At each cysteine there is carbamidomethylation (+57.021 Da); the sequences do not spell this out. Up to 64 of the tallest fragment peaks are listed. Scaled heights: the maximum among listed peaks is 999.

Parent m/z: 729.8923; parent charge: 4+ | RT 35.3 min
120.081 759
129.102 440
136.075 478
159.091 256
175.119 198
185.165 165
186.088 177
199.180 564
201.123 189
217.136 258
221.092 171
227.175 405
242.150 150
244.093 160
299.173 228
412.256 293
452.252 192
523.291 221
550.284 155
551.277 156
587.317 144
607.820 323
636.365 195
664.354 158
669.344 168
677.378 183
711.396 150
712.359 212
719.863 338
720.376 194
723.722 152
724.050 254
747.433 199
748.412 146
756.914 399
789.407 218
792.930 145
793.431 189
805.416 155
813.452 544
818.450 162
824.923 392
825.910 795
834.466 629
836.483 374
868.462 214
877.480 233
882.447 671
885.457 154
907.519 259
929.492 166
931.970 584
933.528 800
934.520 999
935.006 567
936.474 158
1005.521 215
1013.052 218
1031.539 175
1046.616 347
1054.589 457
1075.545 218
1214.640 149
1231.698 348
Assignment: KRGIHCAIDASQTPDIVFASILAAFSK
Assignment confidence: 90%
Close rivals: none in contention
Calculated monoisotopic mass: 2915.5327 Da
Explained intensity: 31%
Protein match: Adenylate kinase 2, mitochondrial (Ak2, Q9WTP6)
Order taken from the database: K1-Q12, P14-D15, S20-I21, A24-K27
Peaks accounted for: 120.081 is imm F | 129.102 is y1-H2O | 452.252 is y4 | 523.291 is y5 | 636.365 is y6 | 669.344 is b12++ | 719.863 is b13++ | 805.416 is b7-H2O | 825.910 is b15++ | 836.483 is y8 | 882.447 is b16++ | 907.519 is y9 | 931.970 is b17++ | 1005.521 is b18++ | 1054.589 is y10 | 1075.545 is b20-H2O++

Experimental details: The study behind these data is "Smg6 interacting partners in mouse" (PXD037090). The sample material stems from Mus musculus. Experimental condition: material: chromatoid body from testis; genotype: control (Smg6 floxed, Ngn3-Cre negative); extract: DDX4 immunoprecipitation (chromatoid body isolation). Enzymatic digestion was performed using trypsin. Fragmentation was carried out by HCD, with LTQ Orbitrap Elite as the instrument.